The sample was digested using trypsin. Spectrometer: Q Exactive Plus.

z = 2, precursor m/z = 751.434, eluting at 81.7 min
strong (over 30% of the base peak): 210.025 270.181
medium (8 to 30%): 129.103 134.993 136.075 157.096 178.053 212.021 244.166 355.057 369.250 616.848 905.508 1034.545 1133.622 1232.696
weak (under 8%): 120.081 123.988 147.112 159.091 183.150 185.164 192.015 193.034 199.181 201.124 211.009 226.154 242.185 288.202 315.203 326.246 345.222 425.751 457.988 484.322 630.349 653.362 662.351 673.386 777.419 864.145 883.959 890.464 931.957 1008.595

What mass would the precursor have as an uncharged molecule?
It is 1500.853 Da, since (m/z − 1.00728) × 2 gives that value.

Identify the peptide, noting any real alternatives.
  [Carbamyl]-LIVVEKFSVEAPK | very likely

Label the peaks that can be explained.
147.112 → y1
244.166 → y2
315.203 → y3
630.349 → y6
777.419 → y7
905.508 → y8
1034.545 → y9
1133.622 → y10
1232.696 → y11
616.848 → y11 2+
673.386 → y12 2+
157.096 → b1
270.181 → b2
369.250 → b3
226.154 → y2-H2O
129.103 → a1
242.185 → a2
120.081 → imm. F

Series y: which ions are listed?
y1, y2, y3, y6, y7, y8, y9, y10, y11 and y12.

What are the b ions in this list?
b1, b2 and b3.

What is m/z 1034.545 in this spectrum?
That peak, m/z 1034.545, is y9: the last 9 residues (EKFSVEAPK), charge 1+.

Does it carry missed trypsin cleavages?
1, C-terminal to K6.